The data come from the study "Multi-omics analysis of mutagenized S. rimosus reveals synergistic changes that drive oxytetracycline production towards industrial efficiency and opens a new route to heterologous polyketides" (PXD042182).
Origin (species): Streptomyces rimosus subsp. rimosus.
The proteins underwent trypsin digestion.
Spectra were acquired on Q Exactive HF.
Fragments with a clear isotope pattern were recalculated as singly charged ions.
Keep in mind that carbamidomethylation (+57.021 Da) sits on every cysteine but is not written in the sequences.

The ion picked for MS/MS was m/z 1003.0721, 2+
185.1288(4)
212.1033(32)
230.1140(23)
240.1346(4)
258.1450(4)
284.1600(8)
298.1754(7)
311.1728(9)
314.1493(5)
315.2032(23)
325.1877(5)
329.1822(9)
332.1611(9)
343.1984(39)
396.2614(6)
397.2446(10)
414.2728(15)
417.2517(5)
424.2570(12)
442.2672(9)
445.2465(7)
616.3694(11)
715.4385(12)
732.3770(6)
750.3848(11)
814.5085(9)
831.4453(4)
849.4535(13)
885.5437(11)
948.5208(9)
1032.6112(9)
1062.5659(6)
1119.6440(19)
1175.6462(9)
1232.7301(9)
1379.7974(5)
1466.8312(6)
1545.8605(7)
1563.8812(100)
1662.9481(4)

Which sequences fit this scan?
GTALVPSFLSFAVVNLLEK
Assignment confidence: 99%

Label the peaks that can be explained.
185.1288 int(AL) | 212.1033 b3-H2O+ | 230.1140 b3+ | 258.1450 y2-H2O+ | 284.1600 int(VPS) | 314.1493 int(PSF-H2O) | 315.2032 a4+ | 325.1877 b4-H2O+ | 332.1611 int(PSF) | 343.1984 b4+ | 397.2446 int(LVPS) | 414.2728 a5+ | 417.2517 int(FAVV) | 424.2570 b5-H2O+ | 442.2672 b5+ | 445.2465 int(PSFL) | 616.3694 y5+ | 715.4385 y6+ | 814.5085 y7+ | 885.5437 y8+ | 1032.6112 y9+ | 1119.6440 y10+ | 1232.7301 y11+ | 1379.7974 y12+ | 1466.8312 y13+ | 1545.8605 y14-H2O+ | 1563.8812 y14+ | 1662.9481 y15+

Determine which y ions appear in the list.
y5, y6, y7, y8, y9, y10, y11, y12, y13, y14 and y15.